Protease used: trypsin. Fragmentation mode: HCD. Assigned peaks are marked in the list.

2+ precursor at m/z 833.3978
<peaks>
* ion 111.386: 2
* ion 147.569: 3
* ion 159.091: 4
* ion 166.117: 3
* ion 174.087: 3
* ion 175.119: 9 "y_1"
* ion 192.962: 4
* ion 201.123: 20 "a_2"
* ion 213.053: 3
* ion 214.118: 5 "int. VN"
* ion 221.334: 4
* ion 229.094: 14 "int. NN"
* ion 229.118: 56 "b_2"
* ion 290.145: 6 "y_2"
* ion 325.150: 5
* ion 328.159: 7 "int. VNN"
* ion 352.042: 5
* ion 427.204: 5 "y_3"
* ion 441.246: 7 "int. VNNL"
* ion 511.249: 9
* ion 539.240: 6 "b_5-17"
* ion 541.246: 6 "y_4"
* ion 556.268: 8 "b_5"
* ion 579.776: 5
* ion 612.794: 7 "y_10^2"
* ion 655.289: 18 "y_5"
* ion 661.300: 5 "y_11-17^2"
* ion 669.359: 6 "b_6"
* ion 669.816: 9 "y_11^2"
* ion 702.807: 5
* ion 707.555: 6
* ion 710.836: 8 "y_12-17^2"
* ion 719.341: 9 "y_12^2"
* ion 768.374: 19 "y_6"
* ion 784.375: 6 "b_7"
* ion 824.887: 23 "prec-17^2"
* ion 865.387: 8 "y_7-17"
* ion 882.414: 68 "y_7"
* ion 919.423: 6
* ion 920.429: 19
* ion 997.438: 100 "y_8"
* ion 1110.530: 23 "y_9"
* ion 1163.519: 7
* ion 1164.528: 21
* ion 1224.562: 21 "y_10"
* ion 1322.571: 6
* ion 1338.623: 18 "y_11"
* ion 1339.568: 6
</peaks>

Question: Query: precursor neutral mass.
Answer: M = (m/z − 1.00728) × 2 = 1664.781 Da.

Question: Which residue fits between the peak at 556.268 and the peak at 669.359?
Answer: Measured gap 113.091 versus residue mass 113.084: a match to leucine or isoleucine (L/I).

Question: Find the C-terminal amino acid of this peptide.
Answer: It is arginine (R).

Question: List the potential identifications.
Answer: VEVNNLN[+0.9840]NLNNHDR (secure, 99%)

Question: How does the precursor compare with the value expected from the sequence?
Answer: Error in ppm: -3.4 (calculated m/z 833.4006).

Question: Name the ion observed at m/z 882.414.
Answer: The peak at m/z 882.414 is y_7: the last 7 residues (NLNNHDR), charge 1+.

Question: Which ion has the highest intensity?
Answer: m/z 997.438 is y_8: the last 8 residues (NNLNNHDR), charge 1+.